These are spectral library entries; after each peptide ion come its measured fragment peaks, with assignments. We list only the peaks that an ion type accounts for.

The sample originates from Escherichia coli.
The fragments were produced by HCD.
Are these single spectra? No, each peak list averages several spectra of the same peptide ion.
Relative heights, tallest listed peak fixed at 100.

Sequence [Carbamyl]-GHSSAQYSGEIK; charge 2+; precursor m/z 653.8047
mz[102.055]=7 [Imm-E]
mz[110.072]=93 [Imm-H]
mz[129.102]=41 [y1-H2O+]
mz[130.086]=33 [y1-NH3+]
mz[136.076]=7 [Imm-Y]
mz[147.113]=57 [y1+]
mz[210.099]=39 [a2+]
mz[225.098]=8 [int HS]
mz[238.093]=85 [b2+]
mz[242.188]=5 [y2-H2O+]
mz[260.197]=57 [y2+]
mz[274.101]=6 [int SGE]
mz[297.131]=14 [a3+]
mz[307.115]=6 [b3-H2O+]
mz[325.125]=42 [b3+]
mz[394.146]=25 [b4-H2O+]
mz[412.156]=17 [b4+]
mz[446.260]=15 [y4+]
mz[465.185]=17 [b5-H2O+]
mz[483.196]=8 [b5+]
mz[533.294]=32 [y5+]
mz[594.789]=19 [y11-H2O++]
mz[603.791]=33 [y11++]
mz[611.253]=25 [b6+]
mz[644.795]=39 [precursor-H2O++]
mz[696.360]=30 [y6+]
mz[774.321]=7 [b7+]
mz[807.387]=6 [y7-NH3+]
mz[824.412]=18 [y7+]
mz[895.446]=24 [y8+]
mz[982.481]=48 [y9+]
mz[1030.396]=4 [b10-NH3+]
mz[1047.415]=32 [b10+]
mz[1069.516]=100 [y10+]
mz[1160.493]=4 [b11+]
Match probability: 0.99